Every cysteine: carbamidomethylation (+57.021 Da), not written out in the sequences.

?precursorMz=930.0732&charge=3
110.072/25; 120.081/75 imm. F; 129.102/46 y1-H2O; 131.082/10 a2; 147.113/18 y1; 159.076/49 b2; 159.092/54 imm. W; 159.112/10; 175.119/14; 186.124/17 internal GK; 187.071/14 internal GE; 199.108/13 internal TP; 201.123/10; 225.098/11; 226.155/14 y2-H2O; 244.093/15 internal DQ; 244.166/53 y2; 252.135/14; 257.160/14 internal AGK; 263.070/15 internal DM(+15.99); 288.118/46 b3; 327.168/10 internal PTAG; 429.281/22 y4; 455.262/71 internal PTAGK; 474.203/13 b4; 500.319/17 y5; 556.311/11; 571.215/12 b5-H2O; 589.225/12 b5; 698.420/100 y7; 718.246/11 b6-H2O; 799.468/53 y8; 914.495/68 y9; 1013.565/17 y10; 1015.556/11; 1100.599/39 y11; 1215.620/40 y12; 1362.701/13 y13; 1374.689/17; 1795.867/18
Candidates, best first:
  TGEWDM(+15.99)FADQDNFDSVDTPTAGKPK (confidence 99%)
Molecular formula: C120H174N30O45S
Share of listed intensity explained: 87%
Bonds covered: 15 of 24
Observed mass: 2787.198 Da

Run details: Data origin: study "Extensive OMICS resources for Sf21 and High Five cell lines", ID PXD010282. Organisms in this study: Spodoptera frugiperda and Trichoplusia ni. Sample details: strain: Sf21; material: cells; extract: tryptic peptides, high pH reversed-phase prefractionated; method: MaxQuant Andromeda peak list, HCD FTMS. Cleavage enzyme: trypsin. Multiply charged fragments may be listed at their singly charged m/z, since the data were charge-deconvoluted.